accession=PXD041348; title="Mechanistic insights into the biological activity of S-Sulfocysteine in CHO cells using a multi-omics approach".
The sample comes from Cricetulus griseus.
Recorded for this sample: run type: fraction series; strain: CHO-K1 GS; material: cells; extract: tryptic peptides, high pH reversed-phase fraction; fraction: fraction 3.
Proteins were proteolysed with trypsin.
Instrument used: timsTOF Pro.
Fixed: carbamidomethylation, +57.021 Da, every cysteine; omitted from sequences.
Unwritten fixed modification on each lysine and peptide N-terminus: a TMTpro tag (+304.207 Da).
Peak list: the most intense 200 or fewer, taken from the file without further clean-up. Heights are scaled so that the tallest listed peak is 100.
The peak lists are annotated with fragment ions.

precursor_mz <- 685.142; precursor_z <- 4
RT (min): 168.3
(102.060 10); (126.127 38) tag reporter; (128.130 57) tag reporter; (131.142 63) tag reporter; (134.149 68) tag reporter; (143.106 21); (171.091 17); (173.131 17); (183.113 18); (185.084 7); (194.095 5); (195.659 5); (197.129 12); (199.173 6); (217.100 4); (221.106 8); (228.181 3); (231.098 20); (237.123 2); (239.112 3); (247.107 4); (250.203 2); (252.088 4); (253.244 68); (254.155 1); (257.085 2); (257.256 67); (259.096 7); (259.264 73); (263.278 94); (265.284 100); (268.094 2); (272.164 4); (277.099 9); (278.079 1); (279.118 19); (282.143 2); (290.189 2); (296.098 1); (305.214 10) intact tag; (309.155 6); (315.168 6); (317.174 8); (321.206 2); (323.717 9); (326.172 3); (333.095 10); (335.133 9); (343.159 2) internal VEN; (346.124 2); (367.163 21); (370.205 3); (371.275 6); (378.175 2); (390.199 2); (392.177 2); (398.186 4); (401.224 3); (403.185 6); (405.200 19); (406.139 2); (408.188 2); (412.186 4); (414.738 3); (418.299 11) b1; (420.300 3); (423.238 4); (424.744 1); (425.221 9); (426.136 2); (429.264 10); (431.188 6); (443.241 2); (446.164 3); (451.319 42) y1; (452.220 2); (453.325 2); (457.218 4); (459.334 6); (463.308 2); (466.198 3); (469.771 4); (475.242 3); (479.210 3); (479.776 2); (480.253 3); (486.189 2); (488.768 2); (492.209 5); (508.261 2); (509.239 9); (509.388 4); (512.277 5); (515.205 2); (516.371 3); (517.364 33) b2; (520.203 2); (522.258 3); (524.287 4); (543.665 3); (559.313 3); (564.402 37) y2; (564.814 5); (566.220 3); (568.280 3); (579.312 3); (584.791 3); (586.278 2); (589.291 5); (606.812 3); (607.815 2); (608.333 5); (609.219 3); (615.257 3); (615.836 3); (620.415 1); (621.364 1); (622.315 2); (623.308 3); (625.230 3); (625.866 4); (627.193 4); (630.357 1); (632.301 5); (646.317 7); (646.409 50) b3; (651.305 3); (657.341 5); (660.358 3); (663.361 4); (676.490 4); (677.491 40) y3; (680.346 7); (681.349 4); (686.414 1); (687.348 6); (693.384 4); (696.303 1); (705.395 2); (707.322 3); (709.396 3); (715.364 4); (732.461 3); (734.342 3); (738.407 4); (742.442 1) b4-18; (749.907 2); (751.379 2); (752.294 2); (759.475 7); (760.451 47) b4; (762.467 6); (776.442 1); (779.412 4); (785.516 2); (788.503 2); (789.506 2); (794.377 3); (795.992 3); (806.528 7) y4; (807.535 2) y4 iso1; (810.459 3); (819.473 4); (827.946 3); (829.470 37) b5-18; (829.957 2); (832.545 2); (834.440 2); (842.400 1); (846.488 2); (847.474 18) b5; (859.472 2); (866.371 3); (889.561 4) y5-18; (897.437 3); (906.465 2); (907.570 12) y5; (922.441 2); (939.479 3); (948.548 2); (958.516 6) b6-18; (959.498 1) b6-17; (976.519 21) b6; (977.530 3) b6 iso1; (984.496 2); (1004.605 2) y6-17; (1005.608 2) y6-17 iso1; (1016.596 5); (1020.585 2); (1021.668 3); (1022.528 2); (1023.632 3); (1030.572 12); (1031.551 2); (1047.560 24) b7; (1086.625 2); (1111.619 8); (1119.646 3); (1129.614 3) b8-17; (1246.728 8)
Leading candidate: IVENSEAVTEILNNTELLK
Probability correct: 99%
Chemical formula: C108[13C]14H207N25[15N]4O40
Calculated mass: 2736.5406 Da
Intensity explained: 36%
Bonds covered: 12 of 18
Neutral mass: 2736.539 Da
Order not shown by the fragments: V8-N14